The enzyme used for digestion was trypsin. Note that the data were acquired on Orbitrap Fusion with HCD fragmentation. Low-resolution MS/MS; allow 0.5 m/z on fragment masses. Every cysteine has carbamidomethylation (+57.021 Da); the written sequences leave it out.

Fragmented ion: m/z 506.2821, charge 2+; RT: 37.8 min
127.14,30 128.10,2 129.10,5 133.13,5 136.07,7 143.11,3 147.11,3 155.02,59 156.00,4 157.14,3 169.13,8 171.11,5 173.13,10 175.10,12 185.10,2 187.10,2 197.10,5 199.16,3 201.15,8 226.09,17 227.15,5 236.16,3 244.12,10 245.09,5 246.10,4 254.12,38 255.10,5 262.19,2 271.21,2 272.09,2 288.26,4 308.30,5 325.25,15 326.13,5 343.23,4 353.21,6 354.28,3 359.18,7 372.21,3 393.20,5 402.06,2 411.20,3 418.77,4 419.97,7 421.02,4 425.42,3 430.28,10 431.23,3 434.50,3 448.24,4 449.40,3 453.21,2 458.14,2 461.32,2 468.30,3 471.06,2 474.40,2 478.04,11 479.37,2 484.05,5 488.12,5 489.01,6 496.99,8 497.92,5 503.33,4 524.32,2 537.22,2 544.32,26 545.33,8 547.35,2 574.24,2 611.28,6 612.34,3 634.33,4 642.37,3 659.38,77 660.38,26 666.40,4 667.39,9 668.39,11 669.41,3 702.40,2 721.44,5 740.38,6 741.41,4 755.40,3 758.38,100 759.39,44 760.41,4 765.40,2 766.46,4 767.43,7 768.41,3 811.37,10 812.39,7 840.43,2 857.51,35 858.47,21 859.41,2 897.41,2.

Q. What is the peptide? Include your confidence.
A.
  GPVVDNAALR | secure

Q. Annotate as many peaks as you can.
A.
758.38,y7
659.38,y6
155.02,b2
759.39,y7 iso1
254.12,b3
857.51,y8
127.14,a2
544.32,y5
660.38,y6 iso1
858.47,y8 iso1
226.09,a3
325.25,a4
175.10,y1
478.04,y9^2
430.28,y4
545.33,y5 iso1
359.18,y3
353.21,b4
740.38,y7-H2O
288.26,y2
431.23,y4 iso1
236.16,b3-H2O
468.30,b5
840.43,y8-NH3

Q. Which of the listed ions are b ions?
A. b2, b3, b4 and b5.

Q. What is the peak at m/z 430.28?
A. What appears at m/z 430.28 is y4, namely the last 4 residues (AALR), charge 1+.

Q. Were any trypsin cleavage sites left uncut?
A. Zero missed sites.

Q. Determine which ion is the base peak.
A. The peak at m/z 758.38 is the ion y7, which here means the last 7 residues (VDNAALR), charge 1+.